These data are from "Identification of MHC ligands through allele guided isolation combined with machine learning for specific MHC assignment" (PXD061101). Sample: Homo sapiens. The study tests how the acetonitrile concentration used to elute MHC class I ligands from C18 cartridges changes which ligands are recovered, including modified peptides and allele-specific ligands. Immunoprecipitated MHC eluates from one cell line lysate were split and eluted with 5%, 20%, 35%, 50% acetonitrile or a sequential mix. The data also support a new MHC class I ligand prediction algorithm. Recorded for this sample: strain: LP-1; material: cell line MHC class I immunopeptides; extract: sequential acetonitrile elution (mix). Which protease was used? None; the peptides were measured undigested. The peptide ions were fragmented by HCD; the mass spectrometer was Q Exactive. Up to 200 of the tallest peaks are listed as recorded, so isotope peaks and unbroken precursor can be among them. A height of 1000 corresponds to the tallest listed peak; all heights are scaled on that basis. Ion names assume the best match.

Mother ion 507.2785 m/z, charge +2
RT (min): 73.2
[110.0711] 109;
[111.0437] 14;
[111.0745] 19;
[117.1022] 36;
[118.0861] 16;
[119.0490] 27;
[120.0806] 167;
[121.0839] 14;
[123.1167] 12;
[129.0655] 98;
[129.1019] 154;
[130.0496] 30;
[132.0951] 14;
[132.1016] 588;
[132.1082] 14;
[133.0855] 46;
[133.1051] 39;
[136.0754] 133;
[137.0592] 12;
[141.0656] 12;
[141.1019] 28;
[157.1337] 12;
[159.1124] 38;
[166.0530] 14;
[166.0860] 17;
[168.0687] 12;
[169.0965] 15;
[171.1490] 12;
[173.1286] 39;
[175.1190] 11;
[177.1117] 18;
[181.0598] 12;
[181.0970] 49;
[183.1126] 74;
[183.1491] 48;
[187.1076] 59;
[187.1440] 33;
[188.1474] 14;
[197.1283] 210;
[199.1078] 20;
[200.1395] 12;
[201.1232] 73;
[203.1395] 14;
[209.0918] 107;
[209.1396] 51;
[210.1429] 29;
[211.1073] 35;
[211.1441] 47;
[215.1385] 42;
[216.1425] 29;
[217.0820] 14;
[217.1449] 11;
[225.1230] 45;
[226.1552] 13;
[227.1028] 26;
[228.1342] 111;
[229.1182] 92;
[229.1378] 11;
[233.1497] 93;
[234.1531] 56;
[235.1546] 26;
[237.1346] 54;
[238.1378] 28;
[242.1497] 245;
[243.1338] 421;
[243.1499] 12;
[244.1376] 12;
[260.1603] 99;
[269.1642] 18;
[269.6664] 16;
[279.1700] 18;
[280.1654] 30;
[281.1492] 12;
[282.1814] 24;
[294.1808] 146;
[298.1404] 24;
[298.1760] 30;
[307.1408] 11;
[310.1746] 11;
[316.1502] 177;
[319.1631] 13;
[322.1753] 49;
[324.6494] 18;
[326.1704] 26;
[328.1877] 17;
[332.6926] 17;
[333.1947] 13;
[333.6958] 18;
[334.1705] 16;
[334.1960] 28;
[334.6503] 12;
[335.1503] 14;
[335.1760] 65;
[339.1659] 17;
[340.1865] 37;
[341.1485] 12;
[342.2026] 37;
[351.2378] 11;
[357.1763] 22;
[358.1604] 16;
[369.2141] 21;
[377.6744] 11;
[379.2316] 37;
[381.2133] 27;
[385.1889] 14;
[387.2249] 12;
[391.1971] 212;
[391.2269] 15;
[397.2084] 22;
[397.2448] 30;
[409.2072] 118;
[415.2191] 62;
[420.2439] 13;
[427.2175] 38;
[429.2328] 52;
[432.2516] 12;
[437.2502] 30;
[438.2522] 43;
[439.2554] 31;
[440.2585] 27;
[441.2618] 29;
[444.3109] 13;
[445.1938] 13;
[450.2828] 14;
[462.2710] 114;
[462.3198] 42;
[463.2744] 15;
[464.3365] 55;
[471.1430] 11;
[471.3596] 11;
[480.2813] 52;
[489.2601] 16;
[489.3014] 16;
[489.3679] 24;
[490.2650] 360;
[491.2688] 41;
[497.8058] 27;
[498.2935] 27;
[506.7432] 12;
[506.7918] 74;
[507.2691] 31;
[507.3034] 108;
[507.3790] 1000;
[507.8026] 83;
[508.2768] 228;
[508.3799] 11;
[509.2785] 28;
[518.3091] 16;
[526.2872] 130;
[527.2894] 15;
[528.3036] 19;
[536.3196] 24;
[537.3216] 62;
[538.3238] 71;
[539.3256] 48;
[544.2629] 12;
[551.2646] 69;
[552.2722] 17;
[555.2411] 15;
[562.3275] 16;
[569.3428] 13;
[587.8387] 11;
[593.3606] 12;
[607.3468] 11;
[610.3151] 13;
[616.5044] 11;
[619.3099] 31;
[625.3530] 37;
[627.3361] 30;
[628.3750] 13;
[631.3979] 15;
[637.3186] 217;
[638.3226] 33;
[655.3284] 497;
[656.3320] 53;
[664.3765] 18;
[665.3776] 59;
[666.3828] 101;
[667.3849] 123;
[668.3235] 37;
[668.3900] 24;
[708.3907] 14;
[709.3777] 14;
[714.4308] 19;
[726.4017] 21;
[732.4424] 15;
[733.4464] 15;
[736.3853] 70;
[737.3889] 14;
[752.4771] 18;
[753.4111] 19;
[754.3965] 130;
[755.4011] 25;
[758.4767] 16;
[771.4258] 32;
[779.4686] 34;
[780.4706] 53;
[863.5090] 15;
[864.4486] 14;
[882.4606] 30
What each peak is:
m/z 132.1016: y1 +L
m/z 260.1603: y2 +Q
m/z 227.1028: b2 +EP
m/z 340.1865: b3 +I
m/z 427.2175: b4 +S
m/z 526.2872: b5 +V
m/z 655.3284: b6 +E
m/z 754.3965: b7 +V
m/z 882.4606: b8 +Q
m/z 242.1497: y2-H2O
m/z 243.1338: y2-NH3
m/z 342.2026: y3-NH3
m/z 209.0918: b2-H2O
m/z 322.1753: b3-H2O
m/z 409.2072: b4-H2O
m/z 637.3186: b6-H2O
m/z 736.3853: b7-H2O
m/z 864.4486: b8-H2O
m/z 199.1078: a2
m/z 498.2935: a5
m/z 627.3361: a6
m/z 726.4017: a7
m/z 280.1654: PIS-H2O internal
m/z 298.1404: SVE-H2O internal
m/z 298.1760: PIS internal
m/z 310.1746: VEV-H2O internal
m/z 316.1502: SVE internal
m/z 328.1877: VEV internal
m/z 339.1659: EVQ-H2O internal
m/z 357.1763: EVQ internal
m/z 397.2448: PISV internal
m/z 415.2191: SVEV internal
m/z 429.2328: ISVE internal
m/z 625.3530: PISVEV internal
m/z 133.1051: y1 iso1
m/z 244.1376: y2-NH3 iso1
m/z 527.2894: b5 iso1
m/z 638.3226: b6-H2O iso1
m/z 656.3320: b6 iso1
m/z 737.3889: b7-H2O iso1
m/z 755.4011: b7 iso1
Candidate: EPISVEVQL
Estimated probability: 99%
PTMs: none
Chemical formula: C45H76N10O16
Explained intensity: 34%
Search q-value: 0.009
Protein: Selenocysteine insertion sequence-binding protein 2-like (SECISBP2L, Q93073)
Residues the ladder does not order: E1-P2